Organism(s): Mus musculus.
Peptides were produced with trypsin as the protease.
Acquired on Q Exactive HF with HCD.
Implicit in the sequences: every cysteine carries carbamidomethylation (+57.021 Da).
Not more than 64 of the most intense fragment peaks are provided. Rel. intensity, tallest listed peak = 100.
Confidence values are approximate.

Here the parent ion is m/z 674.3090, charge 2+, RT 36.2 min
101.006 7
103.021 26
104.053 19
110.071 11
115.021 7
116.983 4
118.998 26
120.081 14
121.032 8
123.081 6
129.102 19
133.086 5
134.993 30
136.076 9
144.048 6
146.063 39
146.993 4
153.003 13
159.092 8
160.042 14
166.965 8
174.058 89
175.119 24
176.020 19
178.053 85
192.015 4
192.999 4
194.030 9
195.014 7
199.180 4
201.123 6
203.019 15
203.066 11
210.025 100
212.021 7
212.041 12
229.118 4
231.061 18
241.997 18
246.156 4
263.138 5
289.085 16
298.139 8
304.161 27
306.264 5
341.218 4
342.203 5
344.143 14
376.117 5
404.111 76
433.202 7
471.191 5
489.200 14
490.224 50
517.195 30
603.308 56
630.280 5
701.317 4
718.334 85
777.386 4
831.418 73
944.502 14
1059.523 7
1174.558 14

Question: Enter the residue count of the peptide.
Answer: Peptide length = 11 residues.

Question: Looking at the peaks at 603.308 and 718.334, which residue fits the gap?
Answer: A residue mass of 115.027, that of aspartate (D), matches the observed gap of 115.026.

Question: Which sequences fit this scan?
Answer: [Acetyl]-MDDLLDLGEER (0.99)

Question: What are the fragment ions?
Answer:
m/z 104.053: imm. M
m/z 146.063: a1
m/z 174.058: b1
m/z 175.119: y1
m/z 201.123: internal-DL-CO
m/z 203.066: internal-DD-CO
m/z 229.118: internal-DL
m/z 231.061: internal-DD
m/z 289.085: b2
m/z 304.161: y2
m/z 342.203: internal-DLL
m/z 344.143: internal-DDL
m/z 376.117: a3
m/z 404.111: b3
m/z 433.202: y3
m/z 489.200: a4
m/z 490.224: y4
m/z 517.195: b4
m/z 603.308: y5
m/z 630.280: b5
m/z 718.334: y6
m/z 831.418: y7
m/z 944.502: y8
m/z 1059.523: y9
m/z 1174.558: y10